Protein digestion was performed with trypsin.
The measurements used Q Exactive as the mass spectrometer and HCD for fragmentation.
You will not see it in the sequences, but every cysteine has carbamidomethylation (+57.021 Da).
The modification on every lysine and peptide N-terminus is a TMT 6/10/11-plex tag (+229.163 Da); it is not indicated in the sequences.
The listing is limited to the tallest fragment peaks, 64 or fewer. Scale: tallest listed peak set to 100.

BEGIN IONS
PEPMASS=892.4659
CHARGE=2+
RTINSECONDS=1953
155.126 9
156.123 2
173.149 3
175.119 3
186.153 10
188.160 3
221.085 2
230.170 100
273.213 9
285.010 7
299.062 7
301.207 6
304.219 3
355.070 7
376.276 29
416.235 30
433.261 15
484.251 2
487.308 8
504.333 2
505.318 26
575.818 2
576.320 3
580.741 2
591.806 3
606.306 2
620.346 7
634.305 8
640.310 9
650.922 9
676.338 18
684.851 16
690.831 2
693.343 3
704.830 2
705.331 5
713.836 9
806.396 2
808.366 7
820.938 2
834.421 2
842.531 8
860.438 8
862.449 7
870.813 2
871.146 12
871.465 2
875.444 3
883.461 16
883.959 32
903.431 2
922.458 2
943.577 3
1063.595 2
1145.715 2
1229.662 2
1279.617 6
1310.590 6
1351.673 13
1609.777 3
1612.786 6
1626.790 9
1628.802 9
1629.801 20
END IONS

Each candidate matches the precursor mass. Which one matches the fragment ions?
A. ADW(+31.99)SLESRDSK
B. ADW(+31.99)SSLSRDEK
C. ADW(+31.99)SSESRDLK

The answer is ADW(+31.99)SSLSRDEK, option B.

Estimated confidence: very likely, 90%
Explained peaks:
230.170 cleaved tag
883.959 precursor-NH3^2
416.235 b2
376.276 y1
505.318 y2
676.338 y9-NH3^2
684.851 y9^2
883.461 precursor-H2O^2
1351.673 y9-NH3
273.213 a1
640.310 b9^2
487.308 y2-H2O
634.305 b3
620.346 y3
808.366 b5
301.207 b1
1279.617 b9
576.320 y8^2 iso1
1063.595 y7
606.306 a3
575.818 y8^2
704.830 b10^2